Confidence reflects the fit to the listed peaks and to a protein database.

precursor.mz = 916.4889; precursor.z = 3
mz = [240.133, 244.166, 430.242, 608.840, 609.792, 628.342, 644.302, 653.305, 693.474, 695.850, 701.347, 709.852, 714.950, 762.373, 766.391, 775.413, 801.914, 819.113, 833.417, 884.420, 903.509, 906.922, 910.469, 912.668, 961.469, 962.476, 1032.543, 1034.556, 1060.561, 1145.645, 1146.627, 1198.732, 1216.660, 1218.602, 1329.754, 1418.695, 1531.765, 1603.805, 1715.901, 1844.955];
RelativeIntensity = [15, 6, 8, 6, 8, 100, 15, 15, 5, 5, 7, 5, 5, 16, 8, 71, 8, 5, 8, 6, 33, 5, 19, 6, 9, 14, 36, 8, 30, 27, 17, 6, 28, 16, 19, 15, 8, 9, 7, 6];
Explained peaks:
  430.242 y_4
  628.342 y_6 +PT
  775.413 y_7 +F
  903.509 y_8 +K
  1032.543 y_9 +E
  1145.645 y_10 +L
  1216.660 y_11 +A
  608.840 y_11²⁺
  1329.754 y_12 +L
  819.113 y_22³⁺
  762.373 b_6
  833.417 b_7 +A
  961.469 b_8 +Q
  609.792 b_10²⁺ +QE
  653.305 b_11²⁺ +S
  1418.695 b_12 +I
  709.852 b_12²⁺
  1531.765 b_13 +L
  766.391 b_13²⁺
  801.914 b_14²⁺ +A
  1715.901 b_15 +L
  1844.955 b_16 +E
  1060.561 b_18²⁺ +KF
  1034.556 y_19-NH3²⁺
  644.302 b_11-H2O²⁺
  701.347 b_12-NH3²⁺
  910.469 precursor-H2O³⁺
Plausible peptides:
#1 YERDVVAQQESILALEKFPTPASR (99%)
Share of listed intensity explained: 82% | Bond coverage: 14 of 23 | Protein's organism: Homo sapiens | Neutral mass: 2746.445 Da

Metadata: Sample from Homo sapiens. The sample was digested using trypsin. Fragmentation by HCD.